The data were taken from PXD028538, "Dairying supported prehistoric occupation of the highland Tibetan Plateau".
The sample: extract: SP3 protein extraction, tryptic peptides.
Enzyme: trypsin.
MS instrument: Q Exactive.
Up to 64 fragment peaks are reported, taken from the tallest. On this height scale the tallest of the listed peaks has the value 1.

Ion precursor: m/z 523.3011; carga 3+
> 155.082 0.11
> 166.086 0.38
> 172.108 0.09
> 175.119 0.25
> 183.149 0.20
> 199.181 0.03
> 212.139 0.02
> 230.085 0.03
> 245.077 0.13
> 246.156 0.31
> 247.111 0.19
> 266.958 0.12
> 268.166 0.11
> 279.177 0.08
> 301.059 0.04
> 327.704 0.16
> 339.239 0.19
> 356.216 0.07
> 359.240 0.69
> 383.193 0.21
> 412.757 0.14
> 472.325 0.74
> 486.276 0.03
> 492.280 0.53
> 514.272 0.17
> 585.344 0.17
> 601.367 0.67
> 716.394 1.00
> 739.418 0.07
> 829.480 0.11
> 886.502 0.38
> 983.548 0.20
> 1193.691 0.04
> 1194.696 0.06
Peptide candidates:
- VM(ox)KPIPGLDELLAR [99%]
Modifications: oxidation on M2
Formula: C70H122N18O20S
Calculated mass: 1566.8803 Da
Intensity explained: 80%
Cleavages seen: 11 of 13
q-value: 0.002
Neutral mass: 1566.881 Da
Stretches of unproven order: V1-M2, P4-I5
Explained peaks:
| m/z | ion |
|---|---|
| 155.082 | PG internal |
| 175.119 | y1 |
| 245.077 | DE internal |
| 246.156 | y2 |
| 247.111 | b2 |
| 268.166 | IPG internal |
| 339.239 | KPI internal |
| 356.216 | ELL internal |
| 359.240 | y3 |
| 383.193 | PGLD internal |
| 472.325 | y4 |
| 486.276 | M(ox)KPI internal |
| 492.280 | y9++ |
| 585.344 | b5 |
| 601.367 | y5 |
| 716.394 | y6 |
| 739.418 | b7 |
| 829.480 | y7 |
| 886.502 | y8 |
| 983.548 | y9 |
| 1193.691 | y11 |